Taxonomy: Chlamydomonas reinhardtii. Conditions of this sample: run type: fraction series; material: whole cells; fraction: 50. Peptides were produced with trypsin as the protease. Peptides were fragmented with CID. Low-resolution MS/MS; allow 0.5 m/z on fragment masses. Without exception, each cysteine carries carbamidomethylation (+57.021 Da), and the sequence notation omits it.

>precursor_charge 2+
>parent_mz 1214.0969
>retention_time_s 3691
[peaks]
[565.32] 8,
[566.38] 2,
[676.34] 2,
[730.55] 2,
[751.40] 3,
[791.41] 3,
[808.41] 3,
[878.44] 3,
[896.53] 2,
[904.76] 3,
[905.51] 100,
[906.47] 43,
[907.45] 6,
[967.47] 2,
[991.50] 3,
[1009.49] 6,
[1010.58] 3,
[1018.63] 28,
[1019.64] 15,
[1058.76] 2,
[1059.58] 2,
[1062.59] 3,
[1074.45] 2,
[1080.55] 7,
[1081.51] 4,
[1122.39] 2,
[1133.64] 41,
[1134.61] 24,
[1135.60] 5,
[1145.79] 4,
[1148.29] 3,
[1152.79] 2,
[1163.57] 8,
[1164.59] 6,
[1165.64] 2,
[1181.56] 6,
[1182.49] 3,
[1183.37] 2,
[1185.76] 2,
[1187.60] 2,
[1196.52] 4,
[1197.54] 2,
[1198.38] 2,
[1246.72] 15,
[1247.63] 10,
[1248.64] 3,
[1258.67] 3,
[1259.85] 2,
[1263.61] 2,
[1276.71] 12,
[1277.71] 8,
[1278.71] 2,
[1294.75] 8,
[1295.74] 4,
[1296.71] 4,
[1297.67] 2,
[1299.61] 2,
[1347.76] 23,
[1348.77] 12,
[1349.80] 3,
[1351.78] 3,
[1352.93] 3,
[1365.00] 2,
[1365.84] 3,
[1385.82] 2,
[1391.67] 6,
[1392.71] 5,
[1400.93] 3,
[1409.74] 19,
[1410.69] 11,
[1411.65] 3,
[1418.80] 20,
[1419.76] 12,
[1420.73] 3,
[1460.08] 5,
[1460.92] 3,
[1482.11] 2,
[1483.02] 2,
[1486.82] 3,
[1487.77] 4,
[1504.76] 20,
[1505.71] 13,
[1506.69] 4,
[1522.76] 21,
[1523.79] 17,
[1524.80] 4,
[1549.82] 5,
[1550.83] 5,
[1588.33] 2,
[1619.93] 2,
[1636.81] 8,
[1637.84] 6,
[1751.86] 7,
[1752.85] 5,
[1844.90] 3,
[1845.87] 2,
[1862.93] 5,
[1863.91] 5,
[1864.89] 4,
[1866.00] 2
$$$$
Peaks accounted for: y5 at 565.32; y6 at 751.40; y7 at 808.41; y8 at 905.51; y9 at 1018.63; y10 at 1133.64; y11 at 1246.72; y12 at 1347.76; y13 at 1418.80; y14 at 1549.82; y15 at 1636.81; y16 at 1751.86; b6 at 676.34; b8 at 878.44; b9 at 1009.49; b10 at 1080.55; b11 at 1181.56; b12 at 1294.75; b13 at 1409.74; b14 at 1522.76; b17 at 1862.93; b9-H2O at 991.50; b10-H2O at 1062.59; b11-H2O at 1163.57; b12-H2O at 1276.71; b13-H2O at 1391.67; b14-H2O at 1504.76; b17-H2O at 1844.90; y5 13C at 566.38; y8 13C at 906.47; b9 13C at 1010.58; y9 13C at 1019.64; b10 13C at 1081.51; y10 13C at 1134.61; b11-H2O 13C at 1164.59; b11 13C at 1182.49; y11 13C at 1247.63; b12-H2O 13C at 1277.71; b12 13C at 1295.74; y12 13C at 1348.77; b13-H2O 13C at 1392.71; b13 13C at 1410.69; y13 13C at 1419.76; b14-H2O 13C at 1505.71; b14 13C at 1523.79; y14 13C at 1550.83; y15 13C at 1637.84; y16 13C at 1752.85; b17-H2O 13C at 1845.87; b17 13C at 1863.91
Assignment: LAACFLDSMATLDLPGWGYGIR (0.99)
Elemental formula: C110H167N27O31S2 | Calculated mass: 2426.1763 Da | Matched intensity: 81% | Observed mass: 2426.179 Da | Residues the ladder does not order: L1-L6, G18-R22